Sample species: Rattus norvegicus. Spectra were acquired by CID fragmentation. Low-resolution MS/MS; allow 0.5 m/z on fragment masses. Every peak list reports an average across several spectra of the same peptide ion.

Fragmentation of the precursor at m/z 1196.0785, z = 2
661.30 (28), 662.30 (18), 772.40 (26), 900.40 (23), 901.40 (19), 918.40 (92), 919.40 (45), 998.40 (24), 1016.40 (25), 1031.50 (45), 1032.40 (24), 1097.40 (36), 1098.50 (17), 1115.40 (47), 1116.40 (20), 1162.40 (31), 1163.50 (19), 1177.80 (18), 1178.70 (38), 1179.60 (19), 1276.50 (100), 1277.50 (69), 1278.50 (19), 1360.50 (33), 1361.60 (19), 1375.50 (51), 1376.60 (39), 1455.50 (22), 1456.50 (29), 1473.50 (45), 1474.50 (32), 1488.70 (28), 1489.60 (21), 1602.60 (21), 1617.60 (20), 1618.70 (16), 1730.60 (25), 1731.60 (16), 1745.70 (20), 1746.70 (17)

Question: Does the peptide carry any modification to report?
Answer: No reportable modification.

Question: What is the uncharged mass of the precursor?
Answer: With 1.00728 as the proton mass, (m/z − 1.00728) × 2 = 2390.142 Da.

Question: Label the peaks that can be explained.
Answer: y11 (1276.50); y8 (918.40); y11 iso1 (1277.50); y12 (1375.50); b10 (1115.40); b13 (1473.50); y8 iso1 (919.40); y9 (1031.50); y12 iso1 (1376.60); b10-H2O (1097.40); b12 (1360.50); b13 iso1 (1474.50); y10 (1162.40); b13-NH3 (1456.50); y6 (661.30); y13 (1488.70); b15 (1730.60); b9 (1016.40); b9-H2O (998.40); y9 iso1 (1032.40); y8-H2O (900.40); b13-H2O (1455.50); y13 iso1 (1489.60); b14 (1602.60); y15 (1745.70); y14 (1617.60); b10 iso1 (1116.40); b12 iso1 (1361.60); y10 iso1 (1163.50); y15 iso1 (1746.70); b15 iso1 (1731.60); y14 iso1 (1618.70)

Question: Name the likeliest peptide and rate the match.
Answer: SGTTWIQEIVNMIEQNGDVEK
Conf.: 99%

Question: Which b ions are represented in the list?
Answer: b9, b10, b12, b13, b14 and b15.

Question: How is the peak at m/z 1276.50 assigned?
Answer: That peak, m/z 1276.50, is y11: the last 11 residues (NMIEQNGDVEK), charge 1+.

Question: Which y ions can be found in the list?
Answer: y6, y8, y9, y10, y11, y12, y13, y14 and y15.

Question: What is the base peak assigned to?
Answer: That peak, m/z 1276.50, is y11: the last 11 residues (NMIEQNGDVEK), charge 1+.